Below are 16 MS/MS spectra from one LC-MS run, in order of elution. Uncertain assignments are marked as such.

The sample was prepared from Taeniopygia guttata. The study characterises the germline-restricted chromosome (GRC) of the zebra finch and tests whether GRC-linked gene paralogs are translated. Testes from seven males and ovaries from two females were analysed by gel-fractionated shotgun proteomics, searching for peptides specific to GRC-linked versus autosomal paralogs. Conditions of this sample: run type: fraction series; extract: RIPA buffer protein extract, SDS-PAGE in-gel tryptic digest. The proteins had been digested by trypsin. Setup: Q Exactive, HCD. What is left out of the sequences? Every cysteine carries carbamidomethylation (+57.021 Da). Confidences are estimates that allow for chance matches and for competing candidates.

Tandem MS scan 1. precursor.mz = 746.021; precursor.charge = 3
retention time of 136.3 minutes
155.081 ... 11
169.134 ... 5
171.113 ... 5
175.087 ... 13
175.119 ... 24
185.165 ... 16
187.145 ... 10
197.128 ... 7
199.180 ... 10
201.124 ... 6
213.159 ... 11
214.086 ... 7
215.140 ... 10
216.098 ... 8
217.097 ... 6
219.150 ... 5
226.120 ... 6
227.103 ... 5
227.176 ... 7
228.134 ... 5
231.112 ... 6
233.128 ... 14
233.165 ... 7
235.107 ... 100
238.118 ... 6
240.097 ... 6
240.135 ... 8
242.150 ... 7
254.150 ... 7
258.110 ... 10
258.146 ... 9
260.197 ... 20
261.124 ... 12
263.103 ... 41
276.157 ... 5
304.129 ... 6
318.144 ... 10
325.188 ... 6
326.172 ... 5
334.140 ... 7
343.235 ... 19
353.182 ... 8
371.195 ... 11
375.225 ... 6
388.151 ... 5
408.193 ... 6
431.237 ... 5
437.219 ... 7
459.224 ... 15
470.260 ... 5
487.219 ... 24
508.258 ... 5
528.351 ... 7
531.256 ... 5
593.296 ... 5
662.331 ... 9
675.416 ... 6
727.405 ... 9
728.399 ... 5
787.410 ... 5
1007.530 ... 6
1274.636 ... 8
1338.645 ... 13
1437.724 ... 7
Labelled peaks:
mz,ion
235.107,a2
263.103,b2
343.235,y3
1338.645,y12
318.144,int(GPY)
1274.636,y12-CH4SO
334.140,b3
528.351,y5
1437.724,y13
226.120,int(AGP)
1007.530,y9
408.193,int(PYF)
675.416,y6
First choice: DFAGPYFVSEDNM(ox)AFGKPVK isolated at M+1 - 90%
Observed mass: 2235.041 Da (M+1 peak)

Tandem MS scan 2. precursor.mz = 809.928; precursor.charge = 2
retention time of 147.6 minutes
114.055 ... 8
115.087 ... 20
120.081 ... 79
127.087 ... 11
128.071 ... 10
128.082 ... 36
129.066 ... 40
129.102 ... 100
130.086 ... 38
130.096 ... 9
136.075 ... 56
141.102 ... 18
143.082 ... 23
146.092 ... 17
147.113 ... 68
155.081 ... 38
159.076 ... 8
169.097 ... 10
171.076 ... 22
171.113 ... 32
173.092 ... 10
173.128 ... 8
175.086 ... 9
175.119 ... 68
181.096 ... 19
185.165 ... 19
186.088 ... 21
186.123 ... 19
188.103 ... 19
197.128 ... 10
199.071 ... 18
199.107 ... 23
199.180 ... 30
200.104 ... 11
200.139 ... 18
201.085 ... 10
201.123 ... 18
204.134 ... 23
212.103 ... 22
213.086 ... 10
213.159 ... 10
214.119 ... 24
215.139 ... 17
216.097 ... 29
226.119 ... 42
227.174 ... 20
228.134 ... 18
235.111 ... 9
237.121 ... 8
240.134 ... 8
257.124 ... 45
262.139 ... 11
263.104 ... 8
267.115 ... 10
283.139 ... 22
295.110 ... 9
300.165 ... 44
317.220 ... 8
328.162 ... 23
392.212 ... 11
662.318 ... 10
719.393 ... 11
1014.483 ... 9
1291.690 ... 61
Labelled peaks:
mz,ion
129.102,y1-H2O
120.081,immonium F
147.113,y1
1291.690,y12
257.124,b4
300.165,a5
226.119,int(GAP)
129.066,b2
130.086,y1-NH3
328.162,b5
262.139,y2
200.104,b3
719.393,y7
First choice: GAAGAPTFNITAAITN(deam)K - 70%
Observed mass: 1617.841 Da

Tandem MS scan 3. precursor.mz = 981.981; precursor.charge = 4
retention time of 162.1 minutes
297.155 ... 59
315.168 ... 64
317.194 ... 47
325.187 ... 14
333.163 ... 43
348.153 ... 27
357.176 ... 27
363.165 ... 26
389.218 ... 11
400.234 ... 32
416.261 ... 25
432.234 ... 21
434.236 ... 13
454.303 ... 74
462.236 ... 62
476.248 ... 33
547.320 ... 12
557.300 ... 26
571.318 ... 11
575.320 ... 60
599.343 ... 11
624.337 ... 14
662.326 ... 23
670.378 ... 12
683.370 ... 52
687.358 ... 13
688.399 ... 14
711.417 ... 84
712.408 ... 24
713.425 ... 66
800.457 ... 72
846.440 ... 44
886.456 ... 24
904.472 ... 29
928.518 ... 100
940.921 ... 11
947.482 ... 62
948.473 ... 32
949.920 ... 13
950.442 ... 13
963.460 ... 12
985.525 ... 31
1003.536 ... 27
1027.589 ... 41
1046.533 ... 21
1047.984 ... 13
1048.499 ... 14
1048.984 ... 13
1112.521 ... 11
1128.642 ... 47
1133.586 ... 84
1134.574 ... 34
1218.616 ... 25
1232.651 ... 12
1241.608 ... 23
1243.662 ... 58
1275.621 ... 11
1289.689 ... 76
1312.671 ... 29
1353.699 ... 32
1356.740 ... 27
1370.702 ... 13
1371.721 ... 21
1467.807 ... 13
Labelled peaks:
mz,ion
1133.586,y11
1289.689,y13
454.303,y4
947.482,y9
683.370,y7
846.440,y8
357.176,b3
557.300,b5
1046.533,y10
325.187,int(PVQ)
1047.984,b19^2+
949.920,b17^2+
1232.651,y12
940.921,b17-H2O^2+
First choice: DLQVTDNHDGTHTVTYTPVQQGNLGVSVTYGGDPIPK isolated at M+1 - 65%; DLQVTDNHDGTHTVTYTPVQQGN(deam)LGVSVTYGGDPIPK - 10%; DLQVTDNHDGTHTVTYTPVQ(deam)QGNLGVSVTYGGDPIPK - 5%
Observed mass: 3923.895 Da (M+1 peak)

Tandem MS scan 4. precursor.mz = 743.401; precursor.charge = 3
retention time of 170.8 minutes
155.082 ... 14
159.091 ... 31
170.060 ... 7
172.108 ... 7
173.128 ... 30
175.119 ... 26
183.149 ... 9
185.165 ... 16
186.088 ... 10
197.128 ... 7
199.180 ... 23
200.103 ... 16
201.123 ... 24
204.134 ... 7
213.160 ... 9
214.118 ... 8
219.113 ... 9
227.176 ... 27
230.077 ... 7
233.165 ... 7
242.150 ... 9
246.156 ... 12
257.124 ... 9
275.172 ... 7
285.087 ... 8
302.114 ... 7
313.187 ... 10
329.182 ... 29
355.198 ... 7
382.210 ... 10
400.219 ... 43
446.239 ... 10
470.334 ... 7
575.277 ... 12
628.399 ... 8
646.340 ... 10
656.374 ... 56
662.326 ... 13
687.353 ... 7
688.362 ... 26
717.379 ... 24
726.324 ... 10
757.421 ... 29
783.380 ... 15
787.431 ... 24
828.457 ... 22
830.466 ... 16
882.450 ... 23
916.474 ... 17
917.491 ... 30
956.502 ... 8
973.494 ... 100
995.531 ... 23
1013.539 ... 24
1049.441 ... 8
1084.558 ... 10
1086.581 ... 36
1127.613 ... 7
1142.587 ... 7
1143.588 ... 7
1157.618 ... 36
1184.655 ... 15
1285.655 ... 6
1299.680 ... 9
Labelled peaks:
mz,ion
656.374,y6
757.421,y7
175.119,y1
1013.539,y10
882.450,b9
995.531,b10
828.457,y8
783.380,b8
257.124,int(AGQ)
956.502,y9
1143.588,b11 isotope
1142.587,b11
First choice: GGGLHTIM(ox)VLFAGQATPSSPIR isolated at M+2 - 85%
Observed mass: 2227.181 Da (M+2 peak)

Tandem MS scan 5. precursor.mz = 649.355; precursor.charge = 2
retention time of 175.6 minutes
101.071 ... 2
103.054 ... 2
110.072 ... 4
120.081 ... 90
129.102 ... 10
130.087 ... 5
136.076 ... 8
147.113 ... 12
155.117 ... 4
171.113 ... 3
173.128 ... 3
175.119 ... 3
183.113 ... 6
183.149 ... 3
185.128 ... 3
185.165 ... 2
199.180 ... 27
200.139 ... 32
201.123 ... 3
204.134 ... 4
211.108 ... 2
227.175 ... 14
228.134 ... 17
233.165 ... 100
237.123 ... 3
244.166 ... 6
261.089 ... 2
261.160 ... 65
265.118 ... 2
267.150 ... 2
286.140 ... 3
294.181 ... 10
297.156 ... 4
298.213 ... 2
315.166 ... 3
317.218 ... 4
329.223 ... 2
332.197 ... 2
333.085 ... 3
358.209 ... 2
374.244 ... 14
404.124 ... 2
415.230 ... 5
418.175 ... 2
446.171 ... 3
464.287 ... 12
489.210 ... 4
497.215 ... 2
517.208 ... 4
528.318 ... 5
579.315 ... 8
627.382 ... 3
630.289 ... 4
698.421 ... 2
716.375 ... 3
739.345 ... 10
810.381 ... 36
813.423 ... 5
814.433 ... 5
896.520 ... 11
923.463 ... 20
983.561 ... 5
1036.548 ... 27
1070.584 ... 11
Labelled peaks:
mz,ion
233.165,a2
120.081,immonium F
261.160,b2
810.381,y7
199.180,int(IL-CO)
1036.548,y9
923.463,y8
374.244,b3
227.175,int(IL)
464.287,y4
147.113,y1
739.345,y6
294.181,y2
129.102,y1-H2O
579.315,y5
130.087,y1-NH3
333.085,int(CDG)
185.128,int(IA)
171.113,int(GL)
286.140,int(DGL)
446.171,int(CDGL)
298.213,int(LIA)
404.124,int(ACDG)
First choice: FILIACDGLFK isolated at M+1 - 99%
Observed mass: 1296.695 Da (M+1 peak)

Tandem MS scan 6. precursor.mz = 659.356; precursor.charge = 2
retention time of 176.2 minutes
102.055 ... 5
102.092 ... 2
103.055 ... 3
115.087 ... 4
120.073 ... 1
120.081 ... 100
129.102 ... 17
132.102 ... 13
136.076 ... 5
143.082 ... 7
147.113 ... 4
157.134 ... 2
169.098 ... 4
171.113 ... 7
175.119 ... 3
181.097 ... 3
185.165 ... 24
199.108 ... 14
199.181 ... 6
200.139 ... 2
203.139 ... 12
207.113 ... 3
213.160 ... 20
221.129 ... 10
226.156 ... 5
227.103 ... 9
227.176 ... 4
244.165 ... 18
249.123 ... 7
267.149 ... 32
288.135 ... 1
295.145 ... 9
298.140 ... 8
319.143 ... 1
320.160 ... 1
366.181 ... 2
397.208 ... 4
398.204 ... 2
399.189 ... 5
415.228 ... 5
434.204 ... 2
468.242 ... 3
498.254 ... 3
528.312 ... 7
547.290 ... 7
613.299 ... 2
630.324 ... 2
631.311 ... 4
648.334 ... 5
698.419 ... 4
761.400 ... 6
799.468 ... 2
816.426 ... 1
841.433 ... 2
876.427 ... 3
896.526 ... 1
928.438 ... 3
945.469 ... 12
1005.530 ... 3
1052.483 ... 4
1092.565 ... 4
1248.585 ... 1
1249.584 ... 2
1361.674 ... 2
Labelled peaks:
mz,ion
120.081,immonium F
132.102,y1
945.469,b9
203.139,y2
221.129,a2
298.140,int(PAE)
249.123,b2
547.290,b5
399.189,int(TPAE)
102.055,immonium E
648.334,b6
397.208,int(PAEV)
631.311,b6-NH3
928.438,b9-NH3
630.324,b6-H2O
434.204,b4
320.160,b3
816.426,b8
First choice: TFANITPAEVAAL - 99%
Observed mass: 1316.697 Da
Specificity: one end was not made by the enzyme

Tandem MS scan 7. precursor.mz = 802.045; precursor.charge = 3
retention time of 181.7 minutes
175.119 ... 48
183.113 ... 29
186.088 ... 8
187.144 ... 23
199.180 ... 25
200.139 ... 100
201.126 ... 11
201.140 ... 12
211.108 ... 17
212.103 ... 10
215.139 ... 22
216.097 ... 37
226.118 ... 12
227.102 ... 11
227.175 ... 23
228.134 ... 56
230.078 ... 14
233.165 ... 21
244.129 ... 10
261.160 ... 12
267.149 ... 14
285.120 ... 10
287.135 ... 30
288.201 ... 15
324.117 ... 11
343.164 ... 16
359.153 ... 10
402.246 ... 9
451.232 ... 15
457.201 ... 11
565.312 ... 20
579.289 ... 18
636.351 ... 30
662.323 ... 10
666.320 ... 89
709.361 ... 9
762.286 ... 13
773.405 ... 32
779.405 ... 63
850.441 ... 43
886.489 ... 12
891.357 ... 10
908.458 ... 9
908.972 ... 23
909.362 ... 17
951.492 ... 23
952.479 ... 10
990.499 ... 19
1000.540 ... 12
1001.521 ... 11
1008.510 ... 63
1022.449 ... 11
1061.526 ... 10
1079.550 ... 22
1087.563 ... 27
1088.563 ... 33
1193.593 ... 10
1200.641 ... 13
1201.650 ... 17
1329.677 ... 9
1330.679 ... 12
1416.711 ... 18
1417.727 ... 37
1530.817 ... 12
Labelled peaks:
mz,ion
666.320,y5
779.405,y6
1008.510,y9
175.119,y1
850.441,y7
287.135,y2-NH3
951.492,y8
187.144,a2
1079.550,y10
215.139,b2
990.499,y9-H2O
579.289,y4
909.362,b8
451.232,y3
226.118,y3^2+
1022.449,b9
1193.593,y11
891.357,b8-H2O
First choice: LTGDDEMFLSTNAGTALSQFER isolated at M+1 - 99%
Observed mass: 2403.113 Da (M+1 peak)

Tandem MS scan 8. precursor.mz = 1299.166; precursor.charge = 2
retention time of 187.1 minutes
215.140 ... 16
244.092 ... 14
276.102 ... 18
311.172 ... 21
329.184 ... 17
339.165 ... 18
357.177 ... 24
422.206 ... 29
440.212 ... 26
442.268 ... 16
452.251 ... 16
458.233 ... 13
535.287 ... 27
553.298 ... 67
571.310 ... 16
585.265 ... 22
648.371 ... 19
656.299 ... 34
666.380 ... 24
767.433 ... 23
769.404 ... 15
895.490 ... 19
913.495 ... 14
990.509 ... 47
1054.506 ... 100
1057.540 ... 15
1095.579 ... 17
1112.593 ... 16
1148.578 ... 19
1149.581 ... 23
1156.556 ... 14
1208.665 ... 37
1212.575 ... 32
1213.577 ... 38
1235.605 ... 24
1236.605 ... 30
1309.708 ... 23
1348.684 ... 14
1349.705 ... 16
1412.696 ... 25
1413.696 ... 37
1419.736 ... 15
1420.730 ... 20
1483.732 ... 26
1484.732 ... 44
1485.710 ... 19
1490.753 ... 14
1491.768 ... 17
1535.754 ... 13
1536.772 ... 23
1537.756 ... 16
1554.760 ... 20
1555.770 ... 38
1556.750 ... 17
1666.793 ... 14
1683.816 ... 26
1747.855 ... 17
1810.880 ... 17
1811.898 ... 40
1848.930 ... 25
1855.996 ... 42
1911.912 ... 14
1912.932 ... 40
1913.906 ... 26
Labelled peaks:
mz,ion
1054.506,y10
553.298,b6-H2O
990.509,y10-CH4SO
1484.732,y15 isotope
1811.898,y19 isotope
1555.770,y16 isotope
1213.577,y12 isotope
1413.696,y14 isotope
656.299,y6
1212.575,y12
1236.605,y13-CH4SO isotope
422.206,y4
1483.732,y15
1412.696,y14
666.380,b7-H2O
1235.605,y13-CH4SO
357.177,b4
1149.581,y12-CH4SO isotope
767.433,b8-H2O
1536.772,y16-H2O
585.265,y5
1554.760,y16
1420.730,y15-CH4SO isotope
895.490,b10-H2O
1148.578,y12-CH4SO
276.102,int(GM(ox)A)
339.165,b4-H2O
1095.579,b12-NH3
329.184,a4
1810.880,y19
452.251,b5-H2O
571.310,b6
215.140,int(LT)
1112.593,b12
1537.756,y16-NH3
1419.736,y15-CH4SO
244.092,b3
1911.912,y20
1348.684,y14-CH4SO
913.495,b10
First choice: EGGLLTLTGAQAALSGTPGMIAYGM(ox)AK isolated at M+2 - 99%
Observed mass: 2596.317 Da (M+2 peak)

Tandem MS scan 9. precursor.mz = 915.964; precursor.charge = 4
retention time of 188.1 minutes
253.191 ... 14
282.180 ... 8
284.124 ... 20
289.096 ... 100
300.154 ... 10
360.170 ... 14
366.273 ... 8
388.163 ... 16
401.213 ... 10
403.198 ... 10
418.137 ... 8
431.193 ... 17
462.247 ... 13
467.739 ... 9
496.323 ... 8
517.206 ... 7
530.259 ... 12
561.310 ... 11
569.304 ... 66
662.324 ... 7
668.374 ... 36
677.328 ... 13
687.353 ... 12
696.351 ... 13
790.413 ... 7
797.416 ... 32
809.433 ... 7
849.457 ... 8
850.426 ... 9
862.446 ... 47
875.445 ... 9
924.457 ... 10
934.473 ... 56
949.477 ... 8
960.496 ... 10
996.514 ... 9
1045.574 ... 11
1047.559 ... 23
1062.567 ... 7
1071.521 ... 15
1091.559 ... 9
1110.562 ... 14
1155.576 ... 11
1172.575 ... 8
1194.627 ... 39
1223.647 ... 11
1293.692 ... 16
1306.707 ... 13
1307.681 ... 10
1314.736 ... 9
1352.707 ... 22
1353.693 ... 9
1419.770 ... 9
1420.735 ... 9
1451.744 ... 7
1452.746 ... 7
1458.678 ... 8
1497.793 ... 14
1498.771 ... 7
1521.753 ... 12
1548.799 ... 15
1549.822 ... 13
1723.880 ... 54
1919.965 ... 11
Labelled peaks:
mz,ion
289.096,b3
569.304,y5
934.473,y8
1723.880,y15
862.446,y15^2+
1194.627,y10
668.374,y6
797.416,y7
1047.559,y9
284.124,int(PEG)
431.193,int(PEGF)
1293.692,y11
388.163,b4
360.170,a4
1497.793,y13
677.328,int(PEGFVF)
530.259,int(PEGFV)
300.154,int(AVE)
960.496,y17^2+
401.213,y3
467.739,y8^2+
1458.678,b13
282.180,int(PLA)
517.206,b5
First choice: GCAVELNFGQRPEPLAPVPEGFVFIHEVPAPER isolated at M+2 - 70%; GCAVELN(deam)FGQRPEPLAPVPEGFVFIHEVPAPER isolated at M+1 - 15%
Observed mass: 3659.827 Da (M+2 peak)

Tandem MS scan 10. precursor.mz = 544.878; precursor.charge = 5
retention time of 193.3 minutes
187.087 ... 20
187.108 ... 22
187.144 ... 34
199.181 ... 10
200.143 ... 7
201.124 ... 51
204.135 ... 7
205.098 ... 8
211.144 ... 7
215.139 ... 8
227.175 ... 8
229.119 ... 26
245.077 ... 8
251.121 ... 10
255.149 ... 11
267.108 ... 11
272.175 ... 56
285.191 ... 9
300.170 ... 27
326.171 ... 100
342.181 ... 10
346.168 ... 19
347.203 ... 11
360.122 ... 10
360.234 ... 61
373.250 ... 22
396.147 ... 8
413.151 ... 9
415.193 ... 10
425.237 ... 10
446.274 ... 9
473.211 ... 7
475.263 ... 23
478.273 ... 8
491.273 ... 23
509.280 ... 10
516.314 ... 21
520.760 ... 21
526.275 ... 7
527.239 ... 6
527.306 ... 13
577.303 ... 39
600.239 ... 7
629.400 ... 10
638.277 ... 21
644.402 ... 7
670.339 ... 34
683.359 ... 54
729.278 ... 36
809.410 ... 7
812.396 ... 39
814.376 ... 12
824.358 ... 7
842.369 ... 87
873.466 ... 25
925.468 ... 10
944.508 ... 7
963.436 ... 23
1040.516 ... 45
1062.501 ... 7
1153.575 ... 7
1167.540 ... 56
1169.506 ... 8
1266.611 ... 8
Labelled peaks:
mz,ion
326.171,int(PLD)
842.369,b7
360.234,y3
1167.540,b10
272.175,int(LW-CO)
683.359,y6
201.124,int(LD-CO)
1040.516,y9
812.396,y7
577.303,y10^2+
729.278,b6
670.339,y11^2+
300.170,int(LW)
229.119,int(LD)
475.263,y4
520.760,y9^2+
187.087,b2-H2O
814.376,a7
267.108,int(EH)
342.181,y6^2+
425.237,int(PLDV)
925.468,y8
205.098,b2
1266.611,b11
1153.575,y10
600.239,b5
211.144,int(LP)
824.358,b7-H2O
First choice: GFEEHELPLDVLWLDIEHADGKR isolated at M+2 - 99%
Observed mass: 2719.354 Da (M+2 peak)

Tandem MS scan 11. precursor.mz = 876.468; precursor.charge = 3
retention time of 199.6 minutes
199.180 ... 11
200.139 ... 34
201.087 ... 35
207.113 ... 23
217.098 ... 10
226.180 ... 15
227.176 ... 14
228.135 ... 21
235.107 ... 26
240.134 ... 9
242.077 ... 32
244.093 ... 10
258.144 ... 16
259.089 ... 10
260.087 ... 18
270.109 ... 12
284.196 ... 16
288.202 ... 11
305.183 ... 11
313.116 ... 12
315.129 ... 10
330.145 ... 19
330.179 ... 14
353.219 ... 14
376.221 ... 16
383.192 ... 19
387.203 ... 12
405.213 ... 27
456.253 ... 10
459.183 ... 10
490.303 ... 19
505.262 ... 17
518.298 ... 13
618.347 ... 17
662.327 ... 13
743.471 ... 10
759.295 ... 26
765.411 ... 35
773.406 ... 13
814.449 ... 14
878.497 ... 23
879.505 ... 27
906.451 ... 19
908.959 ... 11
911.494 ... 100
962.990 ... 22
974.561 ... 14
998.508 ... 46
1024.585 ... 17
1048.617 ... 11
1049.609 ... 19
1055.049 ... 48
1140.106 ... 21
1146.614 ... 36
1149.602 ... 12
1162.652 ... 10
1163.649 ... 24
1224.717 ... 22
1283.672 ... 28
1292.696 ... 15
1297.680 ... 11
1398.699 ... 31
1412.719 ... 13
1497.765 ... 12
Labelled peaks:
mz,ion
1055.049,y20^2+
998.508,y19^2+
1146.614,y11
1398.699,y13
1283.672,y12
405.213,b4
235.107,b2
207.113,a2
962.990,y18^2+
1140.106,y22^2+
906.451,y17^2+
490.303,a5
258.144,int(SLG)
284.196,int(LGI)
974.561,y9
330.179,b3-H2O
518.298,b5
1497.765,y14
387.203,b4-H2O
288.202,y2
315.129,int(NEA)
217.098,b2-H2O
240.134,int(SLG-H2O)
First choice: FSLGILAINEAVDHGDVSQTLSALR isolated at M+1 - 99%
Observed mass: 2626.382 Da (M+1 peak)

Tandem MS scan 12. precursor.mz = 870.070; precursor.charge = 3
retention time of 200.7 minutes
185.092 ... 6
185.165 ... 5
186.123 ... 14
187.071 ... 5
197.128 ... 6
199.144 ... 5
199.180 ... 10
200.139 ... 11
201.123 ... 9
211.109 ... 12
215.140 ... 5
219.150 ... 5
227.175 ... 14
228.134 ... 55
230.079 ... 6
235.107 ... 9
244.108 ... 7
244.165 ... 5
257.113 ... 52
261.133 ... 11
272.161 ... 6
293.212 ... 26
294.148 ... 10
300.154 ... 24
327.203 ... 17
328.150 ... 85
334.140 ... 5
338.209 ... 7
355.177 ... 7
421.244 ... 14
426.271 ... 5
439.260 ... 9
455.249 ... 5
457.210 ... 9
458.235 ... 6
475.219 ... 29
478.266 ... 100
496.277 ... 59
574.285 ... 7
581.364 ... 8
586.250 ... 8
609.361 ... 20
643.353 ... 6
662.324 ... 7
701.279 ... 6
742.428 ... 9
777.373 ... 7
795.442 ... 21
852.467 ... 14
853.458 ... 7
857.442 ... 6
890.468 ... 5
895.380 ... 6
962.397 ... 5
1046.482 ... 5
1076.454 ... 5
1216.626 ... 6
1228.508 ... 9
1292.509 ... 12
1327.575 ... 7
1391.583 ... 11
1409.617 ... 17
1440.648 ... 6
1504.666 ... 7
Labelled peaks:
mz,ion
300.154,b3
211.109,b2-H2O
294.148,y2
457.210,y3
201.123,a2
586.250,y4
272.161,a3
701.279,y5
962.397,y7
First choice: VEAFCATWKLVDSHNFDEYM(ox)K isolated at M+2 - 70%
Observed mass: 2607.188 Da (M+2 peak)

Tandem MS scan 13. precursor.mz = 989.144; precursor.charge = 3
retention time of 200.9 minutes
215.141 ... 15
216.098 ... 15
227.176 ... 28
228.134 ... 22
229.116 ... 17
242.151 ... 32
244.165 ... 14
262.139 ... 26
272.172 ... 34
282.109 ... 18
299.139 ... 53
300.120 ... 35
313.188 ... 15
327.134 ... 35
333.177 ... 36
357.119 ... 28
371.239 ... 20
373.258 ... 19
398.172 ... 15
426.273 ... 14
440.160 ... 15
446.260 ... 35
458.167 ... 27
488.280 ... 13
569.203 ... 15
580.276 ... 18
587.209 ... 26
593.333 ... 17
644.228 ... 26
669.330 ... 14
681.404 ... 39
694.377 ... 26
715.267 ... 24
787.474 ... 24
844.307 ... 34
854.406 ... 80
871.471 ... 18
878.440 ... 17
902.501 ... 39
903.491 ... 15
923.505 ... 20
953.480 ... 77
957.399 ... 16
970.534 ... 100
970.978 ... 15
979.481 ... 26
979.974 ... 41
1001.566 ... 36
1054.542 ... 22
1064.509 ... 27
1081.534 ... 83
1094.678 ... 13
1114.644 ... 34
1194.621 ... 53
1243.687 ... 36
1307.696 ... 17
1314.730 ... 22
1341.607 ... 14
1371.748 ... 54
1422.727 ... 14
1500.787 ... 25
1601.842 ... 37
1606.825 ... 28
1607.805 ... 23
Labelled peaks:
mz,ion
1081.534,y9
854.406,y7
953.480,y8
299.139,a2
1194.621,y10
333.177,y3
446.260,y4
300.120,int(PSD)
327.134,b2
1606.825,y14
1064.509,y9-NH3
694.377,y6
262.139,y2
282.109,int(PSD-H2O)
580.276,b5-H2O
1307.696,y11
593.333,y5
398.172,b3
669.330,b6
1422.727,y12
First choice: YYASLASLNTCNPSDLLQVCTFLADK isolated at M+1 - 95%
Observed mass: 2964.410 Da (M+1 peak)

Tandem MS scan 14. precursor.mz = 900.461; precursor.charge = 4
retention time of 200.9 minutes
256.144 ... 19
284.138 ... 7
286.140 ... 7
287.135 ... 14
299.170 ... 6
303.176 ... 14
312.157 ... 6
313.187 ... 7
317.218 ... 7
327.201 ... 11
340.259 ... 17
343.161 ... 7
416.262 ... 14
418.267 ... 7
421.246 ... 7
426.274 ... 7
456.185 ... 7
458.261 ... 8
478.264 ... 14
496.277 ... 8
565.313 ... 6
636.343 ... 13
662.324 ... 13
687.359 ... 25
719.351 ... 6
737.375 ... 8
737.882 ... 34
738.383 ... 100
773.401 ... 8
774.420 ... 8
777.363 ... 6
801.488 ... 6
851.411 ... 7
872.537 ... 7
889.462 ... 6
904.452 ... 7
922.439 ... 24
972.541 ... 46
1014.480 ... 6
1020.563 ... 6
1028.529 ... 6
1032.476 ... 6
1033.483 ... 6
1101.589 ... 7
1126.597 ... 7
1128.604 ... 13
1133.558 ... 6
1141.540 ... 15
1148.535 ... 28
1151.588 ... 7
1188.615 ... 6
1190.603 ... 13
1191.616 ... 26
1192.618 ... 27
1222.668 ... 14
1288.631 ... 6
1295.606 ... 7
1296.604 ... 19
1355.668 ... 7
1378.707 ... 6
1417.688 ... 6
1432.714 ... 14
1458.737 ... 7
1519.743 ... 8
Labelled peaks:
mz,ion
972.541,y10
1432.714,y14
478.264,y10-NH3^2+
1519.743,y15
1101.589,y11
1033.483,b10 isotope
1188.615,y12
1032.476,b10
1014.480,b10-H2O
First choice: QSDSGTLITEVVSQQVYQISPFSEPTGVAVTEAK isolated at M+3 - 55%
Observed mass: 3597.815 Da (M+3 peak)

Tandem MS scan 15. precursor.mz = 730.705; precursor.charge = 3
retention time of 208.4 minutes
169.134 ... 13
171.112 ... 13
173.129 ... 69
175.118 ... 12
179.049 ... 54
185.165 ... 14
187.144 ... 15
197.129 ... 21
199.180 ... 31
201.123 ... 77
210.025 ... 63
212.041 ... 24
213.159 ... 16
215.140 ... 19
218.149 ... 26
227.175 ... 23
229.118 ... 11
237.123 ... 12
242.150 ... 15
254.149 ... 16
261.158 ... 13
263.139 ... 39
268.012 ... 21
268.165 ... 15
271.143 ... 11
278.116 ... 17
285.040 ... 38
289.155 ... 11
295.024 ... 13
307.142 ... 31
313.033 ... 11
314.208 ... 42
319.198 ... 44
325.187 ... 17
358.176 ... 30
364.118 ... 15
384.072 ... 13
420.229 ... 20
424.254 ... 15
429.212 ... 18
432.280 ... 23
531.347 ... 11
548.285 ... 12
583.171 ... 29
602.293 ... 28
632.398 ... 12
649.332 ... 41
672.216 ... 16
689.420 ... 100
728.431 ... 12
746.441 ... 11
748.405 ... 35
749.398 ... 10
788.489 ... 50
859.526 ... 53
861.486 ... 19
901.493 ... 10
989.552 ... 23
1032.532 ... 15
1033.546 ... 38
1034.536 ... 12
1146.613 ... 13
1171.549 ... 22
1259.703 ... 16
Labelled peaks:
mz,ion
649.332,y5
748.405,y6
307.142,y2
989.552,y9
420.229,y3
861.486,y7
548.285,y4
First choice: MNSELFTLTYGALVTQLCK isolated at M+1 - 85%
Observed mass: 2189.093 Da (M+1 peak)

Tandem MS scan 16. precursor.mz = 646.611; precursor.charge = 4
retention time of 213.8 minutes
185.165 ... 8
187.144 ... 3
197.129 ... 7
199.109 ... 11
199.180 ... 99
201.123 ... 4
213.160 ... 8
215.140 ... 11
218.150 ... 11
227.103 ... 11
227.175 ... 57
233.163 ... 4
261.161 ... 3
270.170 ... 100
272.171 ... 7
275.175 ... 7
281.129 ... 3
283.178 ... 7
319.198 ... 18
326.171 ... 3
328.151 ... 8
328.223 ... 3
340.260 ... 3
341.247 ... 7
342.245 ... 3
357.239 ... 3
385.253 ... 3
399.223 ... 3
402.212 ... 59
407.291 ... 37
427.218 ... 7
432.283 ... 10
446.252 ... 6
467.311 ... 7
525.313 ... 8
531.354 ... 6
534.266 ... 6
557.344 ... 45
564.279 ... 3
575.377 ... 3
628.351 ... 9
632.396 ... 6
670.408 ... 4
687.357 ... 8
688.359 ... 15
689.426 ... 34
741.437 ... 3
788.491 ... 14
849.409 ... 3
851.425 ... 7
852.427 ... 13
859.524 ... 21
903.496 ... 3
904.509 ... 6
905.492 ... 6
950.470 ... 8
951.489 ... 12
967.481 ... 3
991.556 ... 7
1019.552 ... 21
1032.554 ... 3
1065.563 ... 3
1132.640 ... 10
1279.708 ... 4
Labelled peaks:
mz,ion
199.180,a2
227.175,b2
689.426,y7
859.524,y9
1019.552,y10
319.198,y3
788.491,y8
218.150,y2
432.283,y4
1132.640,y11
328.151,int(TPE)
427.218,int(TPEV)
531.354,y5
534.266,int(PEVHA)
632.396,y6
1279.708,y12
201.123,y2-NH3
326.171,int(PEV)
328.223,b3
First choice: LLTPEVHASLDKFLCAVGTVLTAK - 99%
Observed mass: 2582.415 Da
Specificity: one end was not made by the enzyme